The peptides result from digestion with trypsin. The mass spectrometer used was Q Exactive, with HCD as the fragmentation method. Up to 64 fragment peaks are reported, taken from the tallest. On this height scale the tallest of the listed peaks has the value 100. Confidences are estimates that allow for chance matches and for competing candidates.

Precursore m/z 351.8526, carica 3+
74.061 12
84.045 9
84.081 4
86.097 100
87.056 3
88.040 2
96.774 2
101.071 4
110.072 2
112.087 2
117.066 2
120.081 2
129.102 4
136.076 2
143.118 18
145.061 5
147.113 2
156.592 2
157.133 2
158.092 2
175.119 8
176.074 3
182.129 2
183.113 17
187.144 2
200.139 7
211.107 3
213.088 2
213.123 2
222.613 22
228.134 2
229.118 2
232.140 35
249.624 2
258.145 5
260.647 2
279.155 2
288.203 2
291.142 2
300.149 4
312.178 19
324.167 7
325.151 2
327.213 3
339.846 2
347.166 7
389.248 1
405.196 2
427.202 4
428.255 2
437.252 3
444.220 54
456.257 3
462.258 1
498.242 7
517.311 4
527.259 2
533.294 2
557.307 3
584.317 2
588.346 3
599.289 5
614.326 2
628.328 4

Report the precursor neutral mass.
Neutral mass: 1052.536 Da; formula: (m/z − 1.00728) × 3.

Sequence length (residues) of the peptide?
The peptide is 9 residues long.

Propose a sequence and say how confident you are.
QVNLTADHR, probability 99%

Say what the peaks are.
mz,ion
74.061,imm(T)
84.045,imm(Q-NH3)
86.097,imm(L/I)
87.056,imm(N)
88.040,imm(D)
101.071,a1+
110.072,imm(H)
112.087,imm(R-NH3)
156.592,y2++
158.092,y1-NH3+
175.119,y1+
200.139,a2+
211.107,b2-NH3+
228.134,b2+
249.624,y4++
291.142,y5-H2O++
300.149,y5++
312.178,y2+
324.167,b3-H2O+
325.151,b3-NH3+
405.196,y7-NH3++
427.202,y3+
437.252,b4-H2O+
498.242,y4+
599.289,y5+

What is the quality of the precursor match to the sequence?
Theoretical m/z 351.8527; mass error -0.3 ppm.

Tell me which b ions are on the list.
b2.

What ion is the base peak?
The annotation at m/z 86.097 is imm(L/I), which stands for the immonium ion of leucine or isoleucine.